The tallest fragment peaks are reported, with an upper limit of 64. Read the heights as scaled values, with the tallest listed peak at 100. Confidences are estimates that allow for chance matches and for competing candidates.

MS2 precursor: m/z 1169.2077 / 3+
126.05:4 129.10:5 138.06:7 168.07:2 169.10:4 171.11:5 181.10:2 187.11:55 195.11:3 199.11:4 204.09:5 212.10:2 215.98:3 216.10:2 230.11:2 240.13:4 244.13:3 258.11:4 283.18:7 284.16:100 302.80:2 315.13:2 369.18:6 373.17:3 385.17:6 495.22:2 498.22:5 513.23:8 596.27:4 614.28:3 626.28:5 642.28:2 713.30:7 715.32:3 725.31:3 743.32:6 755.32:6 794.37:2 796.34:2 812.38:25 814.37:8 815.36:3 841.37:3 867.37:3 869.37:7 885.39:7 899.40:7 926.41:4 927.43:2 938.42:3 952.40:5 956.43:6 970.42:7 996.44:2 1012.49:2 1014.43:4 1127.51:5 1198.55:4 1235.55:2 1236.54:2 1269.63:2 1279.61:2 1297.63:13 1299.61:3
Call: VAIDSPGKEDDAVPTGEQTEAAAPAAEEQENTPPA [fairly high]
Mods: none; Monoisotopic mass: 3504.6016 Da; Mass error: -0.1 ppm; Backbone bonds with an ion: 9 of 34; Residues whose order the peaks leave open: V1-A2, I3-D10, P14-A26, E28-T32, P34-A35
Peak identities: y2-H2O at 169.10, b2 at 171.11, internal PT-H2O at 181.10, y2 at 187.11, internal PP at 195.11, internal PT at 199.11, internal QT-H2O at 212.10, internal NT at 216.10, internal QT at 230.11, internal AAP at 240.13, internal EQ at 258.11, internal PGK at 283.18, y3 at 284.16, internal GEQ at 315.13, internal KED at 373.17, internal PAAEE at 498.22, internal PTGEQ at 513.23, internal PTGEQT at 614.28, internal PAAEEQ at 626.28, internal PGKEDD at 642.28, y8-H2O at 867.37, y8 at 885.39, y9-H2O at 996.44, b10 at 1012.49, y9 at 1014.43, b11 at 1127.51, b12 at 1198.55, y12-H2O at 1235.55, y12-NH3 at 1236.54, a13 at 1269.63, b13-H2O at 1279.61, b13 at 1297.63

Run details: Cleaved with trypsin. Acquisition was done on Q Exactive HF.